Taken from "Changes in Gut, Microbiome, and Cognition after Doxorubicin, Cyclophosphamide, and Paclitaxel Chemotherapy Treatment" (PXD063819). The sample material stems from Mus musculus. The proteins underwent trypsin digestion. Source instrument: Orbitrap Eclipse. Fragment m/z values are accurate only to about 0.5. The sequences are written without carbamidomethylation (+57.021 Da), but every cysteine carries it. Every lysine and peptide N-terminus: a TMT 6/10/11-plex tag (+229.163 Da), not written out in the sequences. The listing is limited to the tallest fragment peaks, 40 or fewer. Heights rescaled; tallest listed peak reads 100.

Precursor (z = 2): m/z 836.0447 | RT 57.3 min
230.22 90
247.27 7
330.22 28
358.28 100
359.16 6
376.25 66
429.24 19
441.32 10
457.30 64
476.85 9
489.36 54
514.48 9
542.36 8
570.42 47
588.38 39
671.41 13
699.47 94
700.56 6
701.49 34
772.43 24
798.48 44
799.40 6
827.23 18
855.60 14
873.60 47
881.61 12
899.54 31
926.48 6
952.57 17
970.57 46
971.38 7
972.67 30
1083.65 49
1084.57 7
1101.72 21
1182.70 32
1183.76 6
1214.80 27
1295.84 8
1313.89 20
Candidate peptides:
1) QVLEVTALVLK (very strong)
PTMs: only the fixed ones | Backbone bonds with an ion: 10 of 10 | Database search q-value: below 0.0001 | Protein: Unconventional myosin-Ia (Myo1a, O88329) | Precursor neutral mass: 1670.075 Da | Stretches of unproven order: none
Ions assigned: a1 330.22, b1 358.28, y1 376.25, a2 429.24, b2 457.30, y2 489.36, a3 542.36, b3 570.42, y3 588.38, a4 671.41, b4 699.47, b4 13C 700.56, y4 701.49, y5 772.43, b5 798.48, b5 13C 799.40, precursor-H2O++ 827.23, y6-H2O 855.60, y6 873.60, b6-H2O 881.61, b6 899.54, b7-H2O 952.57, b7 970.57, b7 13C 971.38, y7 972.67, b8 1083.65, b8 13C 1084.57, y8 1101.72, b9 1182.70, b9 13C 1183.76, y9 1214.80, y10 1313.89